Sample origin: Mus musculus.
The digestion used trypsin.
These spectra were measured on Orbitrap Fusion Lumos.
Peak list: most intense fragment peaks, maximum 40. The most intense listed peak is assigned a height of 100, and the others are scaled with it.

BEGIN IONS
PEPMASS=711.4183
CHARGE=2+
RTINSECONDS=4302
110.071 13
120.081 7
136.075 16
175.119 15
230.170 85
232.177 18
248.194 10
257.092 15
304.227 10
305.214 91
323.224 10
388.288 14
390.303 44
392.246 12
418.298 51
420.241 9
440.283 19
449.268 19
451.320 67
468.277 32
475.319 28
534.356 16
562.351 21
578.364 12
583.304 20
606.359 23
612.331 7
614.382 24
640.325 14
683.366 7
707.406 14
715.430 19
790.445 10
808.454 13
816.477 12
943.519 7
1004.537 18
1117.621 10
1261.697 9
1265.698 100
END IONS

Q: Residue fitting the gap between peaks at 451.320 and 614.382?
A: The gap amounts to 163.062; the matching residue is tyrosine (Y) at residue mass 163.063.

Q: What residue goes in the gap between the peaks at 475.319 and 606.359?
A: The residue mass of methionine (M) is 131.040, which matches the gap of 131.040.

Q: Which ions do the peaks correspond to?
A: 451.32: y(1); 614.38: y(2); 715.43: y(3); 816.48: y(4); 1004.54: y(6); 418.30: b(1); 475.32: b(2); 606.36: b(3); 707.41: b(4); 808.45: b(5); 790.45: b(5)-18; 390.30: a(1); 578.36: a(3); 136.08: Y immonium; 305.21: whole tag

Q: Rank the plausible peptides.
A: (tmtpro)-IGMTTYK(tmtpro)
Confidence: almost certain

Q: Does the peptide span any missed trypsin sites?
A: None present.

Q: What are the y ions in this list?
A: y1, y2, y3, y4 and y6.